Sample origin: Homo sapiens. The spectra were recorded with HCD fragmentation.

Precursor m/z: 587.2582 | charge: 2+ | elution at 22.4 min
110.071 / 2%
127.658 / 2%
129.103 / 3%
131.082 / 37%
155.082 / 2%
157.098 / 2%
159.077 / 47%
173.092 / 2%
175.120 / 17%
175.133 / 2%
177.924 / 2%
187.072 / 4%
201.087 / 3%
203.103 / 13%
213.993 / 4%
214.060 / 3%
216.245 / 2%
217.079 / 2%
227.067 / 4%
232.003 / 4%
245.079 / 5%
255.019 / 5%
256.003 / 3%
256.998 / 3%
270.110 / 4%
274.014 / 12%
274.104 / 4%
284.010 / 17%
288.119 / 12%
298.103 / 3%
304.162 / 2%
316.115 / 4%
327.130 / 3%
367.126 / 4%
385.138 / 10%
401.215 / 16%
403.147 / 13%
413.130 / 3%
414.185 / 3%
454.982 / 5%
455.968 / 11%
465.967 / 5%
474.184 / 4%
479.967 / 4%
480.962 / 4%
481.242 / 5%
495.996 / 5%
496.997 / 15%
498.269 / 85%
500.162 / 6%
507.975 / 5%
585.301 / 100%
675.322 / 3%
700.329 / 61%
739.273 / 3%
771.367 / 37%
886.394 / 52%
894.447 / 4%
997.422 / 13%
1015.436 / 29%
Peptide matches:
1) SAEDADSPPER: very high
PTMs: none
Elemental formula: C46H72N14O22
Calculated monoisotopic mass: 1172.4946 Da
Cleavages seen: 9 of 10
Protein: Spermatogenesis-associated protein 20 (SPATA20, Q8TB22)
Protein's organism: Homo sapiens
Observed mass: 1172.502 Da
Ion assignments: 131.082 a2, 159.077 b2, 173.092 int AE-CO, 175.120 y1, 187.072 int DA, 201.087 int AE, 227.067 int ED-H2O, 245.079 int ED, 270.110 b3-H2O, 274.104 int ADS, 288.119 b3, 298.103 int AED-H2O, 304.162 y2, 316.115 int AED, 385.138 b4-H2O, 401.215 y3, 403.147 b4, 474.184 b5, 481.242 y4-NH3, 498.269 y4, 585.301 y5, 700.329 y6, 771.367 y7, 886.394 y8, 997.422 y9-H2O, 1015.436 y9